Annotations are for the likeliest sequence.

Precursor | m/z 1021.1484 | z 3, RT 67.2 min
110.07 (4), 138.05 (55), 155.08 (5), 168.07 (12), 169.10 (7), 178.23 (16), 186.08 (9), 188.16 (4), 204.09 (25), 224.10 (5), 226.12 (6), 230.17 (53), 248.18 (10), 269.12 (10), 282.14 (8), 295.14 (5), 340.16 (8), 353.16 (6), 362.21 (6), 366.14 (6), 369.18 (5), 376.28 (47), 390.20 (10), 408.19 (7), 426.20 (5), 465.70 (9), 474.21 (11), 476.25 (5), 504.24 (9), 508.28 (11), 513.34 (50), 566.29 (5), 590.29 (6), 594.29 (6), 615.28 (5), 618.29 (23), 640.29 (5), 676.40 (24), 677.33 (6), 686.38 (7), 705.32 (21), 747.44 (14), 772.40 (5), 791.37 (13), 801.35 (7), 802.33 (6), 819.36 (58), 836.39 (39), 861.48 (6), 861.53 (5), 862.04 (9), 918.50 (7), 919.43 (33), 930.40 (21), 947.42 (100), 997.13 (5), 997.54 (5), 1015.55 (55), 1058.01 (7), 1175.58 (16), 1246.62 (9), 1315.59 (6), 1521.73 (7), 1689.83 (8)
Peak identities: {"110.07": "immonium H", "155.08": "int. GP", "169.10": "int. PA", "226.12": "int. QP", "230.17": "tag ion", "269.12": "int. PGN", "282.14": "int. PPS", "340.16": "int. NQP", "362.21": "a1", "369.18": "int. PPSS", "376.28": "y1", "390.20": "b1", "426.20": "int. PPSSG", "476.25": "a2", "504.24": "b2", "508.28": "y7^2", "513.34": "y2", "590.29": "a3", "618.29": "b3", "640.29": "int. PGNAYH", "676.40": "y3", "677.33": "a4", "705.32": "b4", "747.44": "y4", "791.37": "a5", "801.35": "b5-H2O", "802.33": "b5-NH3", "819.36": "b5", "861.48": "y5", "918.50": "y6", "919.43": "a6", "930.40": "b6-NH3", "947.42": "b6", "1015.55": "y7", "1058.01": "y19^2", "1175.58": "y8", "1246.62": "y9", "1315.59": "b10", "1521.73": "y12", "1689.83": "y14"}
Plausible peptides:
1. [+229.1629]-C[+57.0215]NNSNQPPSSGPASSTAC[+57.0215]PGNAYHK[+229.1629] (99%)
Formula: C120[13C]8H199N37[15N]2O44S2 | Calculated monoisotopic mass: 3060.4184 Da | Share of listed intensity explained: 72% | Protein: Nuclear pore complex protein Nup50 (Nup50, Q9JIH2) | Order not fixed by the main ion series: P7-S10, P12-A13, S14-T16

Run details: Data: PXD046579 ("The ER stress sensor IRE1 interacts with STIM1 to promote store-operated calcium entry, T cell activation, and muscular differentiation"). The analysed material came from Mus musculus. Conditions of this sample: strain: mouse embryonic fibroblasts; material: cells; medium: 25 mM glucose medium; extract: Fe-NTA phosphopeptide enrichment; mixed genotypes: IRE1 knockout and IRE1 knockout with IRE1-HA re-expression. The digesting enzyme was trypsin. Spectra were acquired by HCD fragmentation; the instrument was Orbitrap Fusion Lumos.